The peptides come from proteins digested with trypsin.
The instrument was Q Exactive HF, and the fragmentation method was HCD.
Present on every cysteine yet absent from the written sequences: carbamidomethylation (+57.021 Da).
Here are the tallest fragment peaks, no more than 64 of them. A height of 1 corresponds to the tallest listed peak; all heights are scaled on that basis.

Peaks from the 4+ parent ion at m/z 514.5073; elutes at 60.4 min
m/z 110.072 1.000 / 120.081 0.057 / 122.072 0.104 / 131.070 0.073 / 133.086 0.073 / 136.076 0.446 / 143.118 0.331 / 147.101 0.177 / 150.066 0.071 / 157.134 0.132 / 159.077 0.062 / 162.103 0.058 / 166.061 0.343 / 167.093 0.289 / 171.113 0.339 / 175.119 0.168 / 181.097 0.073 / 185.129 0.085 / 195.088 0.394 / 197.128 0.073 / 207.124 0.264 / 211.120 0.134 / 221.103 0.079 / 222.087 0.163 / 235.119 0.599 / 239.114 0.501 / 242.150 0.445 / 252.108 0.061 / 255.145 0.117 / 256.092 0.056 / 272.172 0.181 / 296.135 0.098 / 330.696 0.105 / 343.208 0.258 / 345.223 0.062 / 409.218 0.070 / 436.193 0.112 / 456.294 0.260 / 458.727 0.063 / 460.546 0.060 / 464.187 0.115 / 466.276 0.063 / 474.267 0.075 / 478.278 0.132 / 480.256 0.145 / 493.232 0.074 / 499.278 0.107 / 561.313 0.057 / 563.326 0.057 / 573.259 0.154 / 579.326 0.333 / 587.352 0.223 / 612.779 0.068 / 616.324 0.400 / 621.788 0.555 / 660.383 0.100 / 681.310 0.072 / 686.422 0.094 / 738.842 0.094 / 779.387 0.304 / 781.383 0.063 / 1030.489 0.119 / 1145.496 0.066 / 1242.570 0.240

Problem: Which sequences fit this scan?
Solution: {"THGLAVPHPDGGHYCIAPR": "99%"}

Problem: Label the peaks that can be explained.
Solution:
imm H 110.072
int PH 235.119
y11++ 621.788
b2+ 239.114
imm Y 136.076
int GLA 242.150
y5+ 616.324
int HG 195.088
int GL 171.113
b6+ 579.326
int GL-CO 143.118
y6+ 779.387
int HG-CO 167.093
int PH-CO 207.124
y4+ 456.294
y3+ 343.208
y11+ 1242.570
y2+ 272.172
y1+ 175.119
y10++ 573.259
b5+ 480.256
a2+ 211.120
int LA-CO 157.134
y9+ 1030.489
y2-NH3+ 255.145
int PDGGH 464.187
b3+ 296.135
y13++ 738.842
int LA 185.129
b2-H2O+ 221.103
int VP 197.128
y12-H2O++ 681.310
b4+ 409.218
y11-H2O++ 612.779
y7++ 458.727
int GGH 252.108
y12+++ 460.546
b6-H2O+ 561.313